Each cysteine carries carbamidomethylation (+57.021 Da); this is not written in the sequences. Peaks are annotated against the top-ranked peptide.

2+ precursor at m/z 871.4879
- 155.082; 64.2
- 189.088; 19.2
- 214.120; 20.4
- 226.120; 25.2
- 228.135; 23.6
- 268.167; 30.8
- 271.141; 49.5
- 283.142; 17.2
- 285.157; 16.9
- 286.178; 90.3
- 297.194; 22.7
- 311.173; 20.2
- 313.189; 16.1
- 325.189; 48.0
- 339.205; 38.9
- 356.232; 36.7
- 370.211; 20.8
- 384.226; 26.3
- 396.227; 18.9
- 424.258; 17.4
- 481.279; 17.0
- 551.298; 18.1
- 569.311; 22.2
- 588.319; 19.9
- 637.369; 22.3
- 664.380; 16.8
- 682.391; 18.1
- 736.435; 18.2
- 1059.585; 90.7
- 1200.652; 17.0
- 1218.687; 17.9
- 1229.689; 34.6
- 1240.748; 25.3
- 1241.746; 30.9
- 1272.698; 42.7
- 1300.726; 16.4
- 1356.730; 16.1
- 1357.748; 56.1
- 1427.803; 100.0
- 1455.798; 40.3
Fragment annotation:
mz,ion
228.135,y3-H2O
271.141,b3
285.157,y4-H2O
588.319,b6
Peptide matches:
1. AAQFGLVGAAGLGGLGVGGLG (outside chance, 35%)

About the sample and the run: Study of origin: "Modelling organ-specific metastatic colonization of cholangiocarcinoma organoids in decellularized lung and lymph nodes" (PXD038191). This one is from Homo sapiens. Experimental condition: material: decellularized lung tissue. Peptides were generated by digestion with trypsin. The peptide ions were fragmented by HCD; the mass spectrometer was Orbitrap Fusion Lumos.